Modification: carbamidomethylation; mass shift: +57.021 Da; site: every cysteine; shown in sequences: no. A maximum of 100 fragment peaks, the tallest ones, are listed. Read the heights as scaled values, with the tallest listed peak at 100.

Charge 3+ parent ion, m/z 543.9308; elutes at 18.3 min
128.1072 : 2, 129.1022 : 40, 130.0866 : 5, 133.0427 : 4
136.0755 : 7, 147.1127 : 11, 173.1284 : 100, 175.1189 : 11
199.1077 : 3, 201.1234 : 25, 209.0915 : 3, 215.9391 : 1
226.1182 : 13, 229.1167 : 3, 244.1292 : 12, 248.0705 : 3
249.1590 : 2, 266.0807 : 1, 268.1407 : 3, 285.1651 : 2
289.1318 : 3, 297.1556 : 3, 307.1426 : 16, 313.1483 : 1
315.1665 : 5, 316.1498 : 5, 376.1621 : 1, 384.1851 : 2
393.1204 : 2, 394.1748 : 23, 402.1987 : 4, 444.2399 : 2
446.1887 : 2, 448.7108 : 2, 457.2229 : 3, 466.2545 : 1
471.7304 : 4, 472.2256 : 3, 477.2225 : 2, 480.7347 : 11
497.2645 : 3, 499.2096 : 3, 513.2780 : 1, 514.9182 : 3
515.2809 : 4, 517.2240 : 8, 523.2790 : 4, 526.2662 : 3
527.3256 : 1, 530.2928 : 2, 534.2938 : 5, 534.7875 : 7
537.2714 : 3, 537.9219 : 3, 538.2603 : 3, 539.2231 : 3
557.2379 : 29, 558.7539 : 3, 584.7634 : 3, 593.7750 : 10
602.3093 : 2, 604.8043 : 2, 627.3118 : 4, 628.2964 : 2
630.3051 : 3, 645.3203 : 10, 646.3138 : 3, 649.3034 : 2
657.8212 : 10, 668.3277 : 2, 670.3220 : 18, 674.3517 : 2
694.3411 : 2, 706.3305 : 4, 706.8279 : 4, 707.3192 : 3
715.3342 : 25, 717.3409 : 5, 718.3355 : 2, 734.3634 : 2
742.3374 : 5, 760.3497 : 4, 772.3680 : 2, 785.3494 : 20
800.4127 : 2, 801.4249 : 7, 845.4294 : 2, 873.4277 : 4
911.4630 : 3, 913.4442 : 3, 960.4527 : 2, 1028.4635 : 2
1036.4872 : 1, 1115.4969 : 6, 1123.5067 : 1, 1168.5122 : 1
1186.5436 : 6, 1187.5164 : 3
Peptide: SLDKASDKDLYSCK
Match probability: 0.99
Modifications: only the fixed ones
Precursor error: -0.6 ppm
Backbone bonds with an ion: 13 of 13
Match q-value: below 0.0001
Protein: DNA-directed RNA polymerase subunit beta (rpoB, Q0RRT0)
Location: 166-179
Neutral mass: 1628.771 Da
Order taken from the database: none
Peaks accounted for:
129.10: y1-H2O
130.09: y1-NH3
133.04: imm(C(cam))
136.08: imm(Y)
147.11: y1
173.13: a2
201.12: b2
229.12: LD internal
244.13: DK internal
248.07: SC internal
289.13: y2-H2O
307.14: y2
315.17: DKA internal
316.15: b3
376.16: y3-H2O
394.17: y3
402.20: DKAS internal
444.24: b4
446.19: SDKD internal
448.71: y7-NH3 2+
457.22: y7 2+
471.73: b9-H2O 2+
472.23: b9-NH3 2+
477.22: y12 3+
480.73: b9 2+
514.92: y13 3+
515.28: b5
537.27: b10 2+
537.92: p-H2O 3+
538.26: p-NH3 3+
539.22: y4-H2O
557.24: y4
584.76: y10-H2O 2+
593.78: y10 2+
602.31: b6
649.30: y11-NH3 2+
657.82: y11 2+
670.32: y5
706.33: y12-H2O 2+
706.83: y12-H2O 2+ isotope
715.33: y12 2+
717.34: b7
742.34: b13 2+
785.35: y6
845.43: b8
913.44: y7
960.45: b9
1028.46: y8
1115.50: y9
1186.54: y10

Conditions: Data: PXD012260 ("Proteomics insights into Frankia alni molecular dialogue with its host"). The sample under study is from Frankia alni ACN14a. Sample conditions: strain: ACN14a. Enzyme: trypsin. The peptides were measured on Q Exactive.